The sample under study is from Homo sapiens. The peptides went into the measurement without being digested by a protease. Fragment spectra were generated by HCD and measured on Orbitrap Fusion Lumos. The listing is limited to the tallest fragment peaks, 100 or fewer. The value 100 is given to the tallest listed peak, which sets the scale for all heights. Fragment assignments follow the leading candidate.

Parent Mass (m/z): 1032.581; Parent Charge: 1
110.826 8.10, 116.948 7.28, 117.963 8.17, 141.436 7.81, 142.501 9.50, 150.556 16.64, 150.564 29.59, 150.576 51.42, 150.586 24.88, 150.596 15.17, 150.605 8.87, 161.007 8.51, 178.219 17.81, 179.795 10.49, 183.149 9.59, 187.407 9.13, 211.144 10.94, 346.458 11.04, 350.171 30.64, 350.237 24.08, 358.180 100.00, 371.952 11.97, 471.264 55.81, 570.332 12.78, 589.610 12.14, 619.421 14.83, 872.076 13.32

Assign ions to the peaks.
350.17 is y3 +MSI | 358.18 is b3 +PYP | 471.26 is b4 +L | 570.33 is b5 +V

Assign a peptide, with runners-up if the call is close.
#1 PYPLVLMSI (confidence 0.98)

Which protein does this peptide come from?
Melatonin receptor type 1A (MTNR1A, P48039), residues 80 to 88.

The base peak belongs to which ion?
The ion at m/z 358.180 is b3, corresponding to the first 3 residues (PYP), charge 1+.

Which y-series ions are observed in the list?
y3.

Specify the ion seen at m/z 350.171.
The peak at m/z 350.171 comes from y3, that is, the last 3 residues (MSI), charge 1+.